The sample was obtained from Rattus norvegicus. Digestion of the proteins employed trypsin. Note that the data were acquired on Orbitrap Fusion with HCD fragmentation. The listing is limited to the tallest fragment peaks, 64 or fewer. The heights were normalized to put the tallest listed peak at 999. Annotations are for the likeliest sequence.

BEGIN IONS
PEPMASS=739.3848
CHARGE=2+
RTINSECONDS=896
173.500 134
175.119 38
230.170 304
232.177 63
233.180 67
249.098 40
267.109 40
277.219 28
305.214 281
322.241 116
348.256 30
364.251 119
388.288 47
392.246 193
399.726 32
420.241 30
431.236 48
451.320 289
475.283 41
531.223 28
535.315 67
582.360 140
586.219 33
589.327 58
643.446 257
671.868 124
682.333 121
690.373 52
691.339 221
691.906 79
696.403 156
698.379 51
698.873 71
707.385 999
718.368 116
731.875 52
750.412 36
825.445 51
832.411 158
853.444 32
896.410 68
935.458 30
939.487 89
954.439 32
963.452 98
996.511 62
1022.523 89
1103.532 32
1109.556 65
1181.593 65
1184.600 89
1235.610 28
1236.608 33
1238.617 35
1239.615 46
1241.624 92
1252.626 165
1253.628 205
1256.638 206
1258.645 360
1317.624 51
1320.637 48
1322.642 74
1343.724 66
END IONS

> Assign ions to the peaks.
451.32 y1; 582.36 y2; 696.40 y3; 825.45 y4; 939.49 y5; 392.25 b1; 896.41 b5; 1022.52 y6-CH4SO; 475.28 b2-CH4SO; 589.33 b3-CH4SO; 718.37 b4-CH4SO; 832.41 b5-CH4SO; 963.45 b6-CH4SO; 364.25 a1; 707.39 prec-CH4SO 2+; 305.21 intact tag

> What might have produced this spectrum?
1) (+304.21)-SM(+15.99)NENMK(+304.21): 99%